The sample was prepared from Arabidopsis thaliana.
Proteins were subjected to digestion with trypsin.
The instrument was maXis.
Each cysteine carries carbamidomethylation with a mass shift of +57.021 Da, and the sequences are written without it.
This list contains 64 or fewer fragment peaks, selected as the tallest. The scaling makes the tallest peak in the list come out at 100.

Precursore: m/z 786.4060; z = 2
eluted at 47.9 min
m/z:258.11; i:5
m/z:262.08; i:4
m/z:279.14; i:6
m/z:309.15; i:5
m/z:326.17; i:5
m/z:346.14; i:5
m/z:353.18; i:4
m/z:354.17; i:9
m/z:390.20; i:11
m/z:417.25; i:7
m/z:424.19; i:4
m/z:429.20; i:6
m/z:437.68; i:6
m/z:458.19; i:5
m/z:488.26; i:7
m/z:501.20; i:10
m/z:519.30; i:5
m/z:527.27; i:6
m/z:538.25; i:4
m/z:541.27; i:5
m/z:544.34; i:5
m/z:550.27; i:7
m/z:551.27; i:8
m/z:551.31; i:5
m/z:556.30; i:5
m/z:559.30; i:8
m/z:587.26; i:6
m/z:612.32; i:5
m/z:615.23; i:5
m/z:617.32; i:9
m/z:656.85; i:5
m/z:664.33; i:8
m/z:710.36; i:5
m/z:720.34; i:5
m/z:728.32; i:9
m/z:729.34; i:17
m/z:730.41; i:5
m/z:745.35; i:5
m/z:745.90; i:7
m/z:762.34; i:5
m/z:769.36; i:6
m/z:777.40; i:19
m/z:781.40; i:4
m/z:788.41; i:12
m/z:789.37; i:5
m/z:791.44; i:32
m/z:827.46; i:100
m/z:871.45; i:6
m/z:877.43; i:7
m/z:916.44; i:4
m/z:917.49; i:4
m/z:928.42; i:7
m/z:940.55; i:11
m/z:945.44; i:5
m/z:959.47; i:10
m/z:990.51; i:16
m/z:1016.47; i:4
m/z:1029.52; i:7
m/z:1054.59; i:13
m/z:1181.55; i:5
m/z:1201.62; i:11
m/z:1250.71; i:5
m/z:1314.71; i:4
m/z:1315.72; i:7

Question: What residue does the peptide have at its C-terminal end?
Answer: Arginine, symbol R.

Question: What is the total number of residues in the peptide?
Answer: Length: 13 residues.

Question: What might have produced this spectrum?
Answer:
1. QELM(ox)NLPIAELER (99%)

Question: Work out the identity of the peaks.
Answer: 417.25 is y3; 617.32 is y5; 730.41 is y6; 827.46 is y7; 940.55 is y8; 1054.59 is y9; 1201.62 is y10; 1314.71 is y11; 258.11 is b2; 745.35 is b6; 1250.71 is y11-CH4SO; 353.18 is b3-H2O; 354.17 is b3-NH3; 501.20 is b4-NH3; 728.32 is b6-NH3; 777.40 is prec-H2O^2+; 1315.72 is y11 13C

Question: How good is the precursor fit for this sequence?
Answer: theoretical_mz=786.4085; error=-3.2 ppm.

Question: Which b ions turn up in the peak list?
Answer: b2 and b6.

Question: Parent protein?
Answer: Protein RRC1 (RRC1, Q9C5J3), residues 629 to 641; the same sequence is also encoded elsewhere (other genes: 1).

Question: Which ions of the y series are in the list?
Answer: y3, y5, y6, y7, y8, y9, y10 and y11.